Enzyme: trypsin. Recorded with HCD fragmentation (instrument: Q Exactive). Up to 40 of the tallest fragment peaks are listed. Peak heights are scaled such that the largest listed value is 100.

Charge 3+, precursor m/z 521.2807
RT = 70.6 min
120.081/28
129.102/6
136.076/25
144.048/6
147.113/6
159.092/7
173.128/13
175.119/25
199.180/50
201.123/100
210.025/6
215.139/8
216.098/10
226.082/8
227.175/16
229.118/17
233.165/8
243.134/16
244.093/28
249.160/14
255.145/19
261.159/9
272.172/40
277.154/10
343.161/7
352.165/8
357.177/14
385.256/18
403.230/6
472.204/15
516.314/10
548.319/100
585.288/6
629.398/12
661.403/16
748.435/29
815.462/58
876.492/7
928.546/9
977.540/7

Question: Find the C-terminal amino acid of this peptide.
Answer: That is arginine (R).

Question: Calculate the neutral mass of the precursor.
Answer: The neutral mass is 1560.820 Da, from (m/z − 1.00728) × 3.

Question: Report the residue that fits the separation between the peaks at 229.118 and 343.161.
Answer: The difference is 114.043, which corresponds to asparagine (N), residue mass 114.043.

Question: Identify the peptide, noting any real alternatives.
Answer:
#1 DINELTQSIYIPR (confident)

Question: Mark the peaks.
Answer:
  548.319 y4
  201.123 a2
  272.172 y2
  748.435 y6
  244.093 int. NE
  175.119 y1
  136.076 immonium Y
  255.145 y2-NH3
  385.256 y3
  229.118 b2
  243.134 int. EL
  661.403 y5
  472.204 b4
  249.160 int. IY-CO
  357.177 int. INE
  277.154 int. IY
  216.098 int. QS
  215.139 int. LT
  226.082 int. NE-H2O
  977.540 y8
  876.492 y7
  343.161 b3
  585.288 b5
Apparently also in the isolation window: LLGELLLDR (2+, m/z 521.32): b2 227.175, y3 403.230, y4 516.314, y5 629.398, y7 815.462, y8 928.546